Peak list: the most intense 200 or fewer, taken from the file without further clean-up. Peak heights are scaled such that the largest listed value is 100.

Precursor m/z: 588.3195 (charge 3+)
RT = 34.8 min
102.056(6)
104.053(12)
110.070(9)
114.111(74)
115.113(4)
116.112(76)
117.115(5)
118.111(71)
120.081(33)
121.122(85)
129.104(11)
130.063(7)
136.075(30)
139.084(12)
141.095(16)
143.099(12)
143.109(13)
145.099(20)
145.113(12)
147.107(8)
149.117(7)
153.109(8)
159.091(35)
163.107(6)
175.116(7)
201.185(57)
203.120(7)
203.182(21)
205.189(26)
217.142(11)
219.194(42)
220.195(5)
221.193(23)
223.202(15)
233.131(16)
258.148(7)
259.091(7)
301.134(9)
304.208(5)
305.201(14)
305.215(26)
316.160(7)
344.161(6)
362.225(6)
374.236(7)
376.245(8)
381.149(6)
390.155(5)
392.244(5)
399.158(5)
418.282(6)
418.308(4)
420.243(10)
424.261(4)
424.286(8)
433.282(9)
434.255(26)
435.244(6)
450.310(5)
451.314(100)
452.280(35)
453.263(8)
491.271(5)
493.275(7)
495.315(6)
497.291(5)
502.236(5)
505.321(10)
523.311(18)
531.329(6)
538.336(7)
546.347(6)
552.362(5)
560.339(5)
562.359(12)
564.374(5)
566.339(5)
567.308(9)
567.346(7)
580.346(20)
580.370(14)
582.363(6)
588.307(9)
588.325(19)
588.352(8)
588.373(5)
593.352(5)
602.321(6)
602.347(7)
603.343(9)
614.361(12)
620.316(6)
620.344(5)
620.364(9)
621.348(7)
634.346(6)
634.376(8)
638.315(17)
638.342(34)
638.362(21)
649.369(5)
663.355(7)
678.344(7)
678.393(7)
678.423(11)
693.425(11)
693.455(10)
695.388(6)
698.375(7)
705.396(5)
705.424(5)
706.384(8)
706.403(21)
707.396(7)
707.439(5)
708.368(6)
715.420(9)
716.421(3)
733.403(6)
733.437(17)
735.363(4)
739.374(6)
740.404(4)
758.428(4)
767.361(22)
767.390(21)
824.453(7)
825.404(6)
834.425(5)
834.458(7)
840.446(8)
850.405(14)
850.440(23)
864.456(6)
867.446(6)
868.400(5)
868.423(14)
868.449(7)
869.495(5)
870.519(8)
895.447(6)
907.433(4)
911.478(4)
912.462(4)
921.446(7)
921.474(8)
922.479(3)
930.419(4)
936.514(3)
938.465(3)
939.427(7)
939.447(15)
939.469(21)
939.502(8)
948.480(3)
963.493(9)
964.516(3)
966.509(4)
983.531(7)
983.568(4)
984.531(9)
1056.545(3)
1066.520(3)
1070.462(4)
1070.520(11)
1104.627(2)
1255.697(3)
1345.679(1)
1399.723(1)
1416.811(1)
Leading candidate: [+304.2054]-FADETAMLEK[+304.2054]
Certainty: near certain, 99%
PTMs: an iTRAQ 8-plex tag on the N-terminus and an iTRAQ 8-plex tag on K10
Elemental formula: C64[13C]14H127N17[15N]2O24S
Calculated mass: 1761.9432 Da
Mass error: -3.7 ppm
Matched intensity: 34%
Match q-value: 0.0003
From protein: PrdX deacylase domain-containing protein 1 (LOC101093429, A0ABI7VQW6)
Protein positions: 89-98
Precursor neutral mass: 1761.937 Da
Annotation:
- imm E, 102.056
- imm M, 104.053
- reporter ion, 114.111
- reporter ion, 115.113
- reporter ion, 116.112
- reporter ion, 117.115
- reporter ion, 118.111
- reporter ion, 121.122
- a1+, 424.286
- y1+, 451.314
- b1+, 452.280
- a2+, 495.315
- b2+, 523.311
- y2-H2O+, 562.359
- y2+, 580.370
- b3-H2O+, 620.344
- b3+, 638.342
- y3+, 693.455
- b4+, 767.390
- b5-H2O+, 850.440
- b5+, 868.423
- a6+, 911.478
- b6-H2O+, 921.474
- b6-H2O+ isotope, 922.479
- b6+, 939.469
- b7+, 1070.520

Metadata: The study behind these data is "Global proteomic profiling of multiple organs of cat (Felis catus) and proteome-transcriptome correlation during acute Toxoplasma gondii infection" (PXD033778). Source species: Felis catus. The sample: time: 7 days post-infection. enzyme=trypsin. For these measurements the instrument was TripleTOF 5600.